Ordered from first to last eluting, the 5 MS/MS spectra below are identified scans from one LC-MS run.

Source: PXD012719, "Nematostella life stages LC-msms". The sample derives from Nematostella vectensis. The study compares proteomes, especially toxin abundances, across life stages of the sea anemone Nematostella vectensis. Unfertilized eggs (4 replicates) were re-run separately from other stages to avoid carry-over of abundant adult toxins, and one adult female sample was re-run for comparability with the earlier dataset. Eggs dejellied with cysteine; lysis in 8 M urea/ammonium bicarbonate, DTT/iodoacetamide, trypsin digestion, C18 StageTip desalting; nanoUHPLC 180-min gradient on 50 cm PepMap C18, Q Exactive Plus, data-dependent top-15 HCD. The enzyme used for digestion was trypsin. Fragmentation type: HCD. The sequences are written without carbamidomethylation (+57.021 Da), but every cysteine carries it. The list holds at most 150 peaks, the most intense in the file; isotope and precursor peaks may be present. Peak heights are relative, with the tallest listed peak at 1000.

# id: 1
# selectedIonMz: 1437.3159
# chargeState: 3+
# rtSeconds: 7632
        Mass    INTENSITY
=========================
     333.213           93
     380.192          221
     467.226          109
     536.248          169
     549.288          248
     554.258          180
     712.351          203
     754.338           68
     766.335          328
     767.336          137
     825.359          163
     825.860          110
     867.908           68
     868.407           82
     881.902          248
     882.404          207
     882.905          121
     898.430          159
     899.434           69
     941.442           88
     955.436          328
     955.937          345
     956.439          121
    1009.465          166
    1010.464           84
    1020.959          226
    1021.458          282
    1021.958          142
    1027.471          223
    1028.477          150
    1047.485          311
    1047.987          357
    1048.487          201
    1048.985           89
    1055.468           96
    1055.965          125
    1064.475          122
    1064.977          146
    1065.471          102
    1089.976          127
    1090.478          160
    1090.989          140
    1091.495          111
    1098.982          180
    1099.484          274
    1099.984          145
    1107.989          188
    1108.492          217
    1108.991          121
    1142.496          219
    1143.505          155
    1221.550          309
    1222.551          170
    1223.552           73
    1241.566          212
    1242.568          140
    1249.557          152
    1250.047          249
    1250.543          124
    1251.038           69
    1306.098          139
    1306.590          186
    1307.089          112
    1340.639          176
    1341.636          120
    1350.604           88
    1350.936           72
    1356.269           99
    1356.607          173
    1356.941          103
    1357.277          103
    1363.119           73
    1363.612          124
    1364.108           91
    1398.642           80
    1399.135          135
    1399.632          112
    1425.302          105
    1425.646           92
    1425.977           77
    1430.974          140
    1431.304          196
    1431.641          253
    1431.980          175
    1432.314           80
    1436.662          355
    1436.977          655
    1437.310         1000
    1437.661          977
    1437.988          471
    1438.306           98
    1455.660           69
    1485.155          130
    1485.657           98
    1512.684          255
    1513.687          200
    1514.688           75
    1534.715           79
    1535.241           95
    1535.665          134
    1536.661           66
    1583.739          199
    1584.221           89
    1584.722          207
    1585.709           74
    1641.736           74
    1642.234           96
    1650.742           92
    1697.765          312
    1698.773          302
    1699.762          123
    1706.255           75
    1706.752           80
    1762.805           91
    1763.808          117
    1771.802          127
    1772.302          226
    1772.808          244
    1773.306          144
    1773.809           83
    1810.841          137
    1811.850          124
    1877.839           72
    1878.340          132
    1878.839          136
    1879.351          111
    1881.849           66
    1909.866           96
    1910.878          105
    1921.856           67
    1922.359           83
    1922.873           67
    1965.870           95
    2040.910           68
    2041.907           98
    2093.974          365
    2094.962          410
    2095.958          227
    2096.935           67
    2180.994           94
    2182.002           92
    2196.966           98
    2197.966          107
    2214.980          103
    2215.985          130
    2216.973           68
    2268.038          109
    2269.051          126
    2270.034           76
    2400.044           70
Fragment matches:
y3+: 333.213
b3+: 380.192
b4+: 467.226
b5-H2O+: 536.248
y5+: 549.288
b5+: 554.258
y6+: 712.351
b7+: 766.335
b7+ isotope: 767.336
b15++: 825.359
b15++ isotope: 825.860
b16++: 881.902
b16++ isotope: 882.404
b16++ 2nd isotope: 882.905
y7+: 898.430
y7+ isotope: 899.434
b17++: 955.436
b17++ isotope: 955.937
b17++ 2nd isotope: 956.439
b9+: 1009.465
b9+ isotope: 1010.464
b18++: 1020.959
b18++ isotope: 1021.458
b18++ 2nd isotope: 1021.958
y8+: 1027.471
y8+ isotope: 1028.477
y19++: 1047.485
y19++ isotope: 1047.987
y19++ 2nd isotope: 1048.487
y19++ 3rd isotope: 1048.985
b19-H2O++: 1055.468
b19-H2O++ isotope: 1055.965
b19++: 1064.475
b19++ isotope: 1064.977
b19++ 2nd isotope: 1065.471
b20-H2O++: 1098.982
b20-NH3++: 1099.484
b20-NH3++ isotope: 1099.984
b20++: 1107.989
b20++ isotope: 1108.492
b20++ 2nd isotope: 1108.991
y9+: 1142.496
y9+ isotope: 1143.505
b11+: 1221.550
b11+ isotope: 1222.551
b11+ 2nd isotope: 1223.552
y10+: 1241.566
y10+ isotope: 1242.568
b23++: 1249.557
b24++: 1306.098
b24++ isotope: 1306.590
b24++ 2nd isotope: 1307.089
y11+: 1340.639
y11+ isotope: 1341.636
b25++: 1363.119
b25++ isotope: 1363.612
b25++ 2nd isotope: 1364.108
b26++: 1398.642
b26++ isotope: 1399.135
b26++ 2nd isotope: 1399.632
y12+: 1455.660
y13+: 1512.684
y13+ isotope: 1513.687
y13+ 2nd isotope: 1514.688
b14+: 1535.665
b14+ isotope: 1536.661
y14+: 1583.739
y15+: 1697.765
y15+ isotope: 1698.773
y15+ 2nd isotope: 1699.762
b16+: 1762.805
b16+ isotope: 1763.808
y32++: 1771.802
y32++ isotope: 1772.302
y32++ 2nd isotope: 1772.808
y32++ 3rd isotope: 1773.306
y16+: 1810.841
y16+ isotope: 1811.850
y34++: 1877.839
y34++ isotope: 1878.340
y34++ 2nd isotope: 1878.839
y34++ 3rd isotope: 1879.351
b17+: 1909.866
b17+ isotope: 1910.878
b18+: 2040.910
b18+ isotope: 2041.907
y19+: 2093.974
y19+ isotope: 2094.962
y19+ 2nd isotope: 2095.958
y20+: 2180.994
y20+ isotope: 2182.002
b20-H2O+: 2196.966
b20-H2O+ isotope: 2197.966
b20+: 2214.980
b20+ isotope: 2215.985
b20+ 2nd isotope: 2216.973
y21+: 2268.038
y21+ isotope: 2269.051
ID: LEHSSPDSRPDQGENLFMSSPGEINAGDVVDEWYSEVSK selected as M+2 [99%]

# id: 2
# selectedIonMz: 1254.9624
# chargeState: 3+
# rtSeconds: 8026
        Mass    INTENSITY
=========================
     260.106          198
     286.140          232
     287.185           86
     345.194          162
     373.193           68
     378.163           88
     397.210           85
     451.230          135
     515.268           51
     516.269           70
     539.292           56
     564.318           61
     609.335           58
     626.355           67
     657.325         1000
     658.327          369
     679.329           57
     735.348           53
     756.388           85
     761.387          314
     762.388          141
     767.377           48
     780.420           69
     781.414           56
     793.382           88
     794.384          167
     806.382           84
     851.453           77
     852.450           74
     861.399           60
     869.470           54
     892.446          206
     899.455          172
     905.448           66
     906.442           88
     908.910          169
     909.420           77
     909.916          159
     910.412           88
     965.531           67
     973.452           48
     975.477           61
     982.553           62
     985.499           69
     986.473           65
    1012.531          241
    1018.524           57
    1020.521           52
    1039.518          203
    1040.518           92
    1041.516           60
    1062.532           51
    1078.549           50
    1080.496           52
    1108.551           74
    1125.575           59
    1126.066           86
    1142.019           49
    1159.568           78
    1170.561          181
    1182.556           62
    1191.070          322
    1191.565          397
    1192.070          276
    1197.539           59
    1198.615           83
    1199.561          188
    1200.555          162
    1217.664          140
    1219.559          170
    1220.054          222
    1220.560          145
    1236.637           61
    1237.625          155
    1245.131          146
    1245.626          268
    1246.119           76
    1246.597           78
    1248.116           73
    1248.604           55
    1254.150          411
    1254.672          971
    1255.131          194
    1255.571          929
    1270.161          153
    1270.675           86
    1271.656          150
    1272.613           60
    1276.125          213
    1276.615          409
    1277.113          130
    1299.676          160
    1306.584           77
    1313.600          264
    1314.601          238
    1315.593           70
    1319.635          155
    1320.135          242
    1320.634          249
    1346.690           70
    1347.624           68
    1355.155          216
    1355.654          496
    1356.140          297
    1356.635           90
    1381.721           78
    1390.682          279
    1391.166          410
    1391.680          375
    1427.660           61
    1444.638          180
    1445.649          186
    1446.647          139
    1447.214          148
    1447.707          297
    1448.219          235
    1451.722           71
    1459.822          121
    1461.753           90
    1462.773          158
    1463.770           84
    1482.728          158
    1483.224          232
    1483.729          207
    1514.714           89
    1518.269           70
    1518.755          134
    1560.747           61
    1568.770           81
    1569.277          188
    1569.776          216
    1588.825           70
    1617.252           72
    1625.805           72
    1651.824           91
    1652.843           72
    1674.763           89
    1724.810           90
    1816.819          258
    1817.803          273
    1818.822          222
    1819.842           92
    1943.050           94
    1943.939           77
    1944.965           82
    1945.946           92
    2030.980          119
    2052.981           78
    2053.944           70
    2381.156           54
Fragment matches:
b3+: 286.140
y3+: 397.210
b6-NH3+: 609.335
b6+: 626.355
y5+: 657.325
y5+ isotope: 658.327
y6+: 756.388
b8-H2O+: 780.420
y14++: 794.384
b9-H2O+: 851.453
b9-H2O+ isotope: 852.450
b9+: 869.470
b10-NH3+: 965.531
b10+: 982.553
y9+: 985.499
y22-NH3++: 1182.556
y22++: 1191.070
y22++ isotope: 1191.565
y22++ 2nd isotope: 1192.070
y24++: 1276.125
y25++: 1319.635
y25++ isotope: 1320.135
y25++ 2nd isotope: 1320.634
y26++: 1355.155
y26++ isotope: 1355.654
y27++: 1390.682
y28++: 1447.214
y28++ isotope: 1447.707
y28++ 2nd isotope: 1448.219
y29++: 1482.728
y29++ isotope: 1483.224
y29++ 2nd isotope: 1483.729
y30++: 1518.269
y31++: 1568.770
y31++ isotope: 1569.277
y31++ 2nd isotope: 1569.776
y22+: 2381.156
ID: ADVLNLTAALAASGLPQAIESPASRDEDASAVPYYSK selected as M+1 [90%]

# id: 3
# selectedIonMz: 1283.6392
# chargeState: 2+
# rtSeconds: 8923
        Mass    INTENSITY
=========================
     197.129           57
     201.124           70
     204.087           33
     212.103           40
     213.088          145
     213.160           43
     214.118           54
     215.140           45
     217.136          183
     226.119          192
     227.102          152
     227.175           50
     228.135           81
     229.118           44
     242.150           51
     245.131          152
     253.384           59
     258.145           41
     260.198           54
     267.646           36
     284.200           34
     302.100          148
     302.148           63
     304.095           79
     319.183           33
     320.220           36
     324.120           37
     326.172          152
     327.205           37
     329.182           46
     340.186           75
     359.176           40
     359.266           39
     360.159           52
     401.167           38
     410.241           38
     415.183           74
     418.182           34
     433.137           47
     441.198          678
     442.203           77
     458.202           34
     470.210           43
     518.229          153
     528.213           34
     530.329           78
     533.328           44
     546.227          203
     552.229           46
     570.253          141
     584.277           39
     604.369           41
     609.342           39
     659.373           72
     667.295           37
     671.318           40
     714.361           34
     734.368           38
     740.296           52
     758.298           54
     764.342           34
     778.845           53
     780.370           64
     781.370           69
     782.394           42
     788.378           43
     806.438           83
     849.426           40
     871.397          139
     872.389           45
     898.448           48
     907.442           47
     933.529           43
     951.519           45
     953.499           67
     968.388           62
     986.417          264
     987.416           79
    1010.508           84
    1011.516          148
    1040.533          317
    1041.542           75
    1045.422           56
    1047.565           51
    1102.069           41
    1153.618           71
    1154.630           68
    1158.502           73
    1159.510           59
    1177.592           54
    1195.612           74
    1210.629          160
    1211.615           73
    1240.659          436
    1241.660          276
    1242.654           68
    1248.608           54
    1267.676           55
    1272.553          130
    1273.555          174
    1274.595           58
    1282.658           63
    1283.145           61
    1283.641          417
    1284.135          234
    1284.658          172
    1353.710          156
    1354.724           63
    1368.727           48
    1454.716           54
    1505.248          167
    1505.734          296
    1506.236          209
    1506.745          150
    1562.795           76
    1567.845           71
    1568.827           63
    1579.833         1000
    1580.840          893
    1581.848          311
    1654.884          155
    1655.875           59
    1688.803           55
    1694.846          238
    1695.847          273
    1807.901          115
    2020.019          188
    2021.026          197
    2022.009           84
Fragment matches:
a2+: 217.136
b2+: 245.131
y2+: 260.198
int GDE: 302.100
b3+: 302.148
int MGD: 304.095
int PDL: 326.172
int PEI: 340.186
y3+: 359.266
int MGDE: 433.137
int PDLD: 441.198
int PDLD isotope: 442.203
a5+: 518.229
b5-H2O+: 528.213
y5+: 530.329
b5+: 546.227
y6+: 659.373
int PDLDPE: 667.295
b7-H2O+: 740.296
b7+: 758.298
y7+: 806.438
b8+: 871.397
y8+: 953.499
b9-H2O+: 968.388
b9+: 986.417
b9+ isotope: 987.416
y18++: 1010.508
y9+: 1040.533
y9+ isotope: 1041.542
y10+: 1153.618
y10+ isotope: 1154.630
y11+: 1240.659
y11+ isotope: 1241.660
y11+ 2nd isotope: 1242.654
parent-NH3++: 1274.595
y14-NH3+: 1562.795
y14+: 1579.833
y14+ isotope: 1580.840
y14+ 2nd isotope: 1581.848
y15+: 1694.846
y15+ isotope: 1695.847
y18+: 2020.019
y18+ isotope: 2021.026
ID: LMGDEPDLDPEISLSFFEGNVLK selected as M+1 [90%]

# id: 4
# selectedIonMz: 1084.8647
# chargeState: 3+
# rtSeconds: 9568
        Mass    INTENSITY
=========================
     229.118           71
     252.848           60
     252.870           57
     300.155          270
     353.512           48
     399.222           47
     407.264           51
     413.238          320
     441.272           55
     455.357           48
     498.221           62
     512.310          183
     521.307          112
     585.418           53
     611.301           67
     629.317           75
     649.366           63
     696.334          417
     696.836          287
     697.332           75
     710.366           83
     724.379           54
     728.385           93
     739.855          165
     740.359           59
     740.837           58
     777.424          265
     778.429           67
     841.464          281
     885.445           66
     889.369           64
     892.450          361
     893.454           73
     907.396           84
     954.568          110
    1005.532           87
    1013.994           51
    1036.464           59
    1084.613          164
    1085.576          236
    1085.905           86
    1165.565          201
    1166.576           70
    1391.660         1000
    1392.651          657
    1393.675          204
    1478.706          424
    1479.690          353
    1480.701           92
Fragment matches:
int DI: 229.118
b3+: 300.155
y3+: 407.264
b4+: 413.238
int DILV: 441.272
b5+: 512.310
y4+: 521.307
y5+: 649.366
y12++: 696.334
y12++ isotope: 696.836
y12++ 2nd isotope: 697.332
b7-H2O+: 710.366
b7+: 728.385
y13++: 739.855
y13++ isotope: 740.359
y7+: 777.424
y7+ isotope: 778.429
b8+: 841.464
y8+: 892.450
y8+ isotope: 893.454
y9+: 1005.532
y10+: 1165.565
y10+ isotope: 1166.576
y12+: 1391.660
ID: ADILVSELLGSFGDNELSPECLDGAQNFLK selected as M+1 [95%]

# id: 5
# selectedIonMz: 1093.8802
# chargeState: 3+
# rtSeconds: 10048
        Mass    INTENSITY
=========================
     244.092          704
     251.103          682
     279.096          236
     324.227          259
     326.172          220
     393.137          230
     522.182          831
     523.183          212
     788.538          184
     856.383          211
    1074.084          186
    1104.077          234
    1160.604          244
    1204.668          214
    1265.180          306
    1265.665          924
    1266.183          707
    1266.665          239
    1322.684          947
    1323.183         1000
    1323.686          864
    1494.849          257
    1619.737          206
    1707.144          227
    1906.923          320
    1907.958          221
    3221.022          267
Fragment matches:
int NE: 244.092
a2+: 251.103
b2+: 279.096
int PII: 324.227
int IDP: 326.172
b3+: 393.137
b4+: 522.182
b4+ isotope: 523.183
y11+: 1204.668
y23++: 1265.180
y24++: 1322.684
y24++ isotope: 1323.183
y24++ 2nd isotope: 1323.686
y17+: 1906.923
ID: DYNEIDPIILSVSEEEEVSIKEVAEMVAK selected as M+1 [90%]